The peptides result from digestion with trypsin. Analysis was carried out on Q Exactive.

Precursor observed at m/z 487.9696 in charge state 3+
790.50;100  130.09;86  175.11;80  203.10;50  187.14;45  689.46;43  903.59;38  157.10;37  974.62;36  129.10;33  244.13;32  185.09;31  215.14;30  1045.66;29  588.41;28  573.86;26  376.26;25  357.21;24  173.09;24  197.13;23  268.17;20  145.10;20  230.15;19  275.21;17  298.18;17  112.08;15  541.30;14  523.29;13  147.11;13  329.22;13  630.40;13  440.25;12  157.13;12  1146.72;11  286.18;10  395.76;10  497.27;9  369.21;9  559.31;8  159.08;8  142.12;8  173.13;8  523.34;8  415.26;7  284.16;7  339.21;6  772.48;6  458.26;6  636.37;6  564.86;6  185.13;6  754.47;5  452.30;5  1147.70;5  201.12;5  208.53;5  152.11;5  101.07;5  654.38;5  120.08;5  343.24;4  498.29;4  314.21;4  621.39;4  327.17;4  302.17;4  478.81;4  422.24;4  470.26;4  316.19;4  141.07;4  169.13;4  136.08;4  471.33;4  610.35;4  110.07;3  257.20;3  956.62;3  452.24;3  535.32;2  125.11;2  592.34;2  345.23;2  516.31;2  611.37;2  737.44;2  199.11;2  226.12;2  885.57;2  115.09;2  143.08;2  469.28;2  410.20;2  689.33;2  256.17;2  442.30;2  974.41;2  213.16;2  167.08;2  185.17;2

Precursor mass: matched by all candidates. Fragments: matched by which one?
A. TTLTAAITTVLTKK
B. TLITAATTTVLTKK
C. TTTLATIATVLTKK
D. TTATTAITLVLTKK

Best fit: A
The b and y ions that match come to 18 for A, 9 for B, 11 for C and 6 for D.

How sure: confident, 99%
What each peak is:
- 147.11: y1
- 275.21: y2
- 376.26: y3
- 588.41: y5
- 689.46: y6
- 345.23: y6++
- 790.50: y7
- 395.76: y7++
- 903.59: y8
- 452.30: y8++
- 974.62: y9
- 1045.66: y10
- 1146.72: y11
- 573.86: y11++
- 630.40: y12++
- 203.10: b2
- 316.19: b3
- 559.31: b6
- 129.10: y1-H2O
- 130.09: y1-NH3
- 257.20: y2-H2O
- 471.33: y4-H2O
- 885.57: y8-H2O
- 956.62: y9-H2O
- 478.81: y9-H2O++
- 564.86: y11-H2O++
- 621.39: y12-H2O++
- 185.09: b2-H2O
- 298.18: b3-H2O
- 470.26: b5-H2O
- 541.30: b6-H2O
- 654.38: b7-H2O
- 175.11: a2
- 115.09: int(AA-CO)
- 143.08: int(AA)
- 145.10: int(TA-CO)
- 157.13: int(AI-CO)
- 173.09: int(TA)
- 173.13: int(TV-CO)
- 185.13: int(AI)
- 185.17: int(VL-CO)
- 187.14: int(TL-CO)
- 197.13: int(TL-H2O)
- 201.12: int(TV)
- 213.16: int(VL)
- 215.14: int(TL)
- 226.12: int(TAA-H2O)
- 230.15: int(TK)
- 244.13: int(TAA)
- 256.17: int(AAI)
- 268.17: int(LTA-H2O)
- 284.16: int(TTV-H2O)
- 286.18: int(LTA)
- 302.17: int(TTV)
- 314.21: int(TVL)
- 343.24: int(LTK)
- 357.21: int(LTAA)
- 415.26: int(ITTV)
- 442.30: int(VLTK)